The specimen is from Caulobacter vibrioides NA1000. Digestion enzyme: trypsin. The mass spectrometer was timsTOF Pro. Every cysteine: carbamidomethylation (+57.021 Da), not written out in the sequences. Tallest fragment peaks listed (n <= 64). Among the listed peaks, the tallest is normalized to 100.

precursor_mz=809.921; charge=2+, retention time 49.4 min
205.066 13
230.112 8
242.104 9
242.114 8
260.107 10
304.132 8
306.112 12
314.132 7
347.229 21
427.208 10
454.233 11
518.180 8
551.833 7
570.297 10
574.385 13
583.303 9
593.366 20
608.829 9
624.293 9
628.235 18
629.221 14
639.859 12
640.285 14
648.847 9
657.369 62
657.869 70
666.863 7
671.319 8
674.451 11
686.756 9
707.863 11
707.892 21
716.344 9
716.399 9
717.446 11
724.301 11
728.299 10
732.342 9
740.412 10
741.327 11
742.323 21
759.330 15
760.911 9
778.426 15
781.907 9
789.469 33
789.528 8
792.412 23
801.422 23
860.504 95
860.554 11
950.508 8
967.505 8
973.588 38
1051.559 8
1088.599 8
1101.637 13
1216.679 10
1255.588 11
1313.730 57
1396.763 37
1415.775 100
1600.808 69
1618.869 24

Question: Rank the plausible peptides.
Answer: GM[+15.9949]TPDQLADTLISLK
Estimated probability: 0.99
Not ruled out: none close

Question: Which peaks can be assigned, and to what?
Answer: y3 347.229, y6 674.451, y7 789.469, y8 860.504, y9 973.588, y10 1101.637, y11 1216.679, y12 1313.730, y12(2+) 657.369, y13(2+) 707.892, b2 205.066, b3 306.112, b7 759.330, y12-NH3(2+) 648.847, y13-H2O 1396.763, b3-CH4SO 242.114, b6-H2O 628.235, b6-NH3 629.221, b7-H2O 741.327, b12-NH3 1255.588, parent-NH3(2+) 801.422, TPD internal 314.132, y12(2+) 13C 657.869

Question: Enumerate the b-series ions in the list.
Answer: b2, b3 and b7.